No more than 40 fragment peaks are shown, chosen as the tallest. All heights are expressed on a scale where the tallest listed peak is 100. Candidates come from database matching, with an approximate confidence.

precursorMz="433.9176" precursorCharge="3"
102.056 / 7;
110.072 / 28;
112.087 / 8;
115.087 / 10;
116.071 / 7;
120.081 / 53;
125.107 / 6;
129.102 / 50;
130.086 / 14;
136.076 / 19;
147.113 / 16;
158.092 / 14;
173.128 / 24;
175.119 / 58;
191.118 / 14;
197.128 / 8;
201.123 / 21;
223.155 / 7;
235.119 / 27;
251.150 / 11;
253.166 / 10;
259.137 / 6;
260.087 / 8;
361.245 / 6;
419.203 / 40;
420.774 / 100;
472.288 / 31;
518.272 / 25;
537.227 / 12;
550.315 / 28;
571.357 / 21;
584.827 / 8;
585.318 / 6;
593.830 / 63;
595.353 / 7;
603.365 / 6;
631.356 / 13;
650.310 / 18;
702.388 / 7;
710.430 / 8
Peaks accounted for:
imm(R-NH3): 112.09
y(1)-NH3+: 158.09
a(2)+: 173.13
y(1)+: 175.12
int VP: 197.13
b(2)+: 201.12
y(2)-NH3+: 259.14
int SGD: 260.09
y(7)++: 420.77
y(4)+: 472.29
y(10)++: 550.32
y(5)+: 571.36
y(11)-H2O++: 584.83
y(11)-NH3++: 585.32
y(11)++: 593.83
y(6)-NH3+: 710.43
Peptide matches:
1. LSSGDLRVPVTR	almost certain
Modified residues: none | Calculated monoisotopic mass: 1298.7306 Da | Mass error: +0.2 ppm | Matched intensity: 50% | Bond coverage: 6 of 11 | Protein match: Pleckstrin homology-like domain family B member 1 (PHLDB1, Q86UU1) | Taxon: Homo sapiens

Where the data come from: The analysed material came from Homo sapiens. Sample conditions: material: fibroblast cells; treatment: interleukin 1-beta; extract: nuclear protein fraction; method: data-dependent LC-MS/MS, Q Exactive, label-free. The digesting enzyme was trypsin. Precursors were fragmented using HCD.